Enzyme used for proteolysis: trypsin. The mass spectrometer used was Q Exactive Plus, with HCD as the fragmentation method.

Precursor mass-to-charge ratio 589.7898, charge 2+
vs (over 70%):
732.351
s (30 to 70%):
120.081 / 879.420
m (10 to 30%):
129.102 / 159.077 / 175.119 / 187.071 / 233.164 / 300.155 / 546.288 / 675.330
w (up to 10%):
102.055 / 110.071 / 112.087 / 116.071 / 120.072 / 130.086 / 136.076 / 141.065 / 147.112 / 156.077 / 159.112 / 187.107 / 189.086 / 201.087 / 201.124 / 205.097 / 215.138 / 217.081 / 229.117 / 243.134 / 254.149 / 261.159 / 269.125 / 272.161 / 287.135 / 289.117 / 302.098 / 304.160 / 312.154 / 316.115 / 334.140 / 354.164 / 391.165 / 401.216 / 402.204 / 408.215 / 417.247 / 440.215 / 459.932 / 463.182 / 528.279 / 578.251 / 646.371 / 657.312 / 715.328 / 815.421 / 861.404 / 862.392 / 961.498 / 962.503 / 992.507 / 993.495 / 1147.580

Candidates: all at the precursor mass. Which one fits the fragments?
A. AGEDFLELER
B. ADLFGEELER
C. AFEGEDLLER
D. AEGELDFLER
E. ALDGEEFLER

B, which is ADLFGEELER. How many b and y ions match? 4 for A, 11 for B, 3 for C, 4 for D and 6 for E.

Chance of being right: 0.99
Fragment ions:
102.055 → Imm-E
112.087 → Imm-R-NH3
120.081 → Imm-F
159.077 → a2
175.119 → y1
187.071 → b2
201.124 → internal DL-CO
205.097 → internal FG
215.138 → internal EL-CO
229.117 → internal DL
233.164 → internal LF-CO
243.134 → internal EL
261.159 → internal LF
272.161 → a3
287.135 → y2-NH3
300.155 → b3
304.160 → y2
316.115 → internal GEE
334.140 → internal FGE
417.247 → y3
440.215 → y7(2+)
463.182 → internal FGEE
528.279 → y4-H2O
546.288 → y4
675.330 → y5
715.328 → y6-NH3
732.351 → y6
861.404 → y7-H2O
862.392 → y7-NH3
879.420 → y7
992.507 → y8